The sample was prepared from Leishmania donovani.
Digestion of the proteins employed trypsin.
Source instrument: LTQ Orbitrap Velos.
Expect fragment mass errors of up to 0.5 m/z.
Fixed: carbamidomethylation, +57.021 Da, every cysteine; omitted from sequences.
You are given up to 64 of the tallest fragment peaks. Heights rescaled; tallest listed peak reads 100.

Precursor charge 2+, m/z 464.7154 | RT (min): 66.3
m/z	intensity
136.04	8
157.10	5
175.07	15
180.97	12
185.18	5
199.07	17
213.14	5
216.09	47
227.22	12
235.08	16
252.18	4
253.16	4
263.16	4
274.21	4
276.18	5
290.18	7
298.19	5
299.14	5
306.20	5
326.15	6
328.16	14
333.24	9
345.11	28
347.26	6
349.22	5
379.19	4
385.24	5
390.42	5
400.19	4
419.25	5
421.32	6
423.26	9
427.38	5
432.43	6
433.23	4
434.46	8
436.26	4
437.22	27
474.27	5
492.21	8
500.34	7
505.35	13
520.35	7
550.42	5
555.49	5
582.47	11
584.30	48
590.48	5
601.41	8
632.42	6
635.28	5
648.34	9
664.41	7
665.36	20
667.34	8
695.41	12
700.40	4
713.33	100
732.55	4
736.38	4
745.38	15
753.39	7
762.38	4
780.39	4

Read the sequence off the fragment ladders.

Precursor m/z 464.7154 at 2+ works out to 927.416 Da neutral mass.

y fragments, read from the C-terminus, starting with one water and one proton (19.018):
y1 175.07: +156.05 = R
y2 290.18: +115.11 = D
y3 437.22: +147.04 = F
y4 584.30: +147.08 = F
y5 713.33: +129.03 = E
The gap from the last y ion to the whole peptide (MH+) is 215.09, which corresponds to a gap, perhaps K/Q + S, or N + T

b series, reading in from the N-terminus, initial value a proton (1.007):
b2 216.09: +215.08 = a gap, perhaps K/Q + S, or N + T
b3 345.11: +129.02 = E
b4 492.21: +147.10 = F
The whole peptide (MH+ - H2O) lies 418.20 above the last b ion, matching unidentified residues

What the steps support is <215.08>EFFDR; they leave the rest open.

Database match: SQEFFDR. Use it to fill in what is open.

215.08: SQ, 215.091 by calculation
Peptide mass: 927.409 Da (calculated).

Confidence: secure
Annotation: 157.10 is y1-H2O | 175.07 is y1 | 199.07 is b2-NH3 | 216.09 is b2 | 290.18 is y2 | 328.16 is b3-NH3 | 345.11 is b3 | 419.25 is y3-H2O | 437.22 is y3 | 474.27 is b4-H2O | 492.21 is b4 | 584.30 is y4 | 695.41 is y5-H2O | 713.33 is y5 | 736.38 is b6-H2O